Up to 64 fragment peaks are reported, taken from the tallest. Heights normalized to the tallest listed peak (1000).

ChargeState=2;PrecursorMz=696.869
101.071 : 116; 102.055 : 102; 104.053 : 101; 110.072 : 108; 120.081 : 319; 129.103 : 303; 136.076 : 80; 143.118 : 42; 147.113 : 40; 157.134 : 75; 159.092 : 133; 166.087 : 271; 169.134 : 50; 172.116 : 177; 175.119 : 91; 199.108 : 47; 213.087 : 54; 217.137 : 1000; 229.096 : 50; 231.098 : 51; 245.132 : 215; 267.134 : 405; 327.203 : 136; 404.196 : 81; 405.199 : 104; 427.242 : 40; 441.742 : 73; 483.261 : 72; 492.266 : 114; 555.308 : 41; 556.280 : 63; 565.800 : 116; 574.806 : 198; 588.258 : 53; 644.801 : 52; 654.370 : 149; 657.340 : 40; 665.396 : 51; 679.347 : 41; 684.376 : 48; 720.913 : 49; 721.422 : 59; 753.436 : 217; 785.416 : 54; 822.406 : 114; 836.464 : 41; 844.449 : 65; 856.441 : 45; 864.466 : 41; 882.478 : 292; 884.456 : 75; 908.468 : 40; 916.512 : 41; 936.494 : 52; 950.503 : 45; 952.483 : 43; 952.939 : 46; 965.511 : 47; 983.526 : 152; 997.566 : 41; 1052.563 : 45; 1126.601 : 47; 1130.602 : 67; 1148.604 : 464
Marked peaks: 102.055 imm(E), 104.053 imm(M), 120.081 imm(F), 166.087 y1, 199.108 int(PT), 213.087 int(ET-H2O), 217.137 a2, 231.098 int(ET), 245.132 b2, 267.134 y2, 327.203 int(PTK), 556.280 int(PMVVE), 565.800 y10-H2O^2+, 574.806 y10^2+, 654.370 int(PTKPMV), 822.406 y7, 950.503 y8, 997.566 b9, 1126.601 b10, 1130.602 y10-H2O, 1148.604 y10
Interpretation: MIPTKPMVVETF
ID confidence: 0.99
Other candidates: -
PTMs: none
Intensity explained: 54%
Backbone bonds with an ion: 6 of 11
Order not fixed by the main ion series: M1-I2, P3-T4, P6-V9

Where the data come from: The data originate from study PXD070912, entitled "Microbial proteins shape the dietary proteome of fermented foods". Metaproteomic survey of 17 fermented foods, each analysed in triplicate, to measure how much microbial protein contributes to the food proteome. This subset holds three tempeh runs. Recorded for this sample: material: tempeh; extract: SDS lysate, S-Trap tryptic peptides. Protease used: trypsin. MS instrument: Orbitrap Exploris 480 | fragmentation: HCD.